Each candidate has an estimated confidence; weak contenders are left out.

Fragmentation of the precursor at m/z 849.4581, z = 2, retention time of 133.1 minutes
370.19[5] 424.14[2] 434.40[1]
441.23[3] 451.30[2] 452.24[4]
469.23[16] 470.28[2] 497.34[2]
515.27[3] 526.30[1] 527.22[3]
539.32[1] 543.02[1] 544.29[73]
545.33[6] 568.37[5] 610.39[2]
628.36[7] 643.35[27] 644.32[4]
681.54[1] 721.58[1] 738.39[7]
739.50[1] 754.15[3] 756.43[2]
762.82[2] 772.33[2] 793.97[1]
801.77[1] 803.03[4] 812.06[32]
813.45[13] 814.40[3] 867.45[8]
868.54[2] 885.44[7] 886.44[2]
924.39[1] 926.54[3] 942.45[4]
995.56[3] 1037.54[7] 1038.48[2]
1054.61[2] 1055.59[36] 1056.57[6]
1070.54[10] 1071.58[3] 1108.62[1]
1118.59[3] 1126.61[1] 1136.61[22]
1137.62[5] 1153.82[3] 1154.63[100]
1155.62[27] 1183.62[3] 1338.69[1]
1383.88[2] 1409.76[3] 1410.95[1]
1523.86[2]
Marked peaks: b6 (515.27), y6-NH3 (527.22), y6 (544.29), y6 isotope (545.33), b7 (628.36), y7 (643.35), y7 isotope (644.32), y8-H2O (738.39), y8 (756.43), b9 (772.33), y9 (813.45), y9 isotope (814.40), b10-H2O (867.45), b10-H2O isotope (868.54), b10 (885.44), b10 isotope (886.44), y10 (926.54), b11 (942.45), y11-H2O (995.56), b12-H2O (1037.54), b12-H2O isotope (1038.48), b12 (1055.59), b12 isotope (1056.57), y12 (1070.54), y12 isotope (1071.58), b13-H2O (1136.61), b13-H2O isotope (1137.62), b13 (1154.63), b13 isotope (1155.62), y13 (1183.62), b15 (1338.69), y15 (1383.88), b16 (1409.76), b16 isotope (1410.95)
Likeliest peptide: DGAASLIGSLGLVPSANVG
Est. probability: 0.99
Mods: none
Calculated monoisotopic mass: 1696.8996 Da
Source protein: Homoisocitrate dehydrogenase (lys12, O14104)
Measured neutral mass: 1696.902 Da

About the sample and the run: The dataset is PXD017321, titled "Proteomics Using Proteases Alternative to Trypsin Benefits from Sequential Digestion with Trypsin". Derived from Schizosaccharomyces pombe OY26. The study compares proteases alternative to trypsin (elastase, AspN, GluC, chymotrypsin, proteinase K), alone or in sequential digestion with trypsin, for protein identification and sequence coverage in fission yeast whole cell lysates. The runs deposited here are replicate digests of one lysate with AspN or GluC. Recorded for this sample: strain: oy26; material: whole cell lysate; extract: in-gel digest with AspN. Proteins were subjected to digestion with Asp-N. Fragmentation: CID; instrument: LTQ Orbitrap Elite. Fragment masses are of low resolution, good to about 0.5 m/z.